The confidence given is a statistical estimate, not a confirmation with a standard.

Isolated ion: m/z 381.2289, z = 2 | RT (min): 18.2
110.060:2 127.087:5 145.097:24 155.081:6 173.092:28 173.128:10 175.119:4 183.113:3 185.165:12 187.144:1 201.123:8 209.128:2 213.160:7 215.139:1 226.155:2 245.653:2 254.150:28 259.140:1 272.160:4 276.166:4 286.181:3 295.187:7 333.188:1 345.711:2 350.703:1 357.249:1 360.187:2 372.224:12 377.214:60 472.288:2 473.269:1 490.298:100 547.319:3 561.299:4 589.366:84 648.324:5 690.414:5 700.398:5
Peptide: ATVITTR
Certainty: 0.99
Formula: C32H60N10O11
Explained intensity: 93%
Bonds covered: 6 of 6
Residues the ladder does not order: none
Peak identities:
mz,ion
175.119,y1 +R
276.166,y2 +T
377.214,y3 +T
490.298,y4 +I
245.653,y4²⁺
589.366,y5 +V
295.187,y5²⁺
690.414,y6 +T
345.711,y6²⁺
173.092,b2 +AT
272.160,b3 +V
259.140,y2-NH3
360.187,y3-NH3
472.288,y4-H2O
473.269,y4-NH3
286.181,y5-H2O²⁺
155.081,b2-H2O
254.150,b3-H2O
145.097,a2
372.224,precursor-H2O²⁺
173.128,TV-CO internal
183.113,TV-H2O internal
185.165,VI-CO internal
187.144,IT-CO internal
201.123,TV internal
213.160,VI internal
215.139,IT internal

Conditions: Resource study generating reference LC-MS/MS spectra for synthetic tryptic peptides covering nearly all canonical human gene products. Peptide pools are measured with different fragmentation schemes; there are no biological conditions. Sample details: run type: standard. Fragmentation: HCD. The sample consists of synthetic peptides.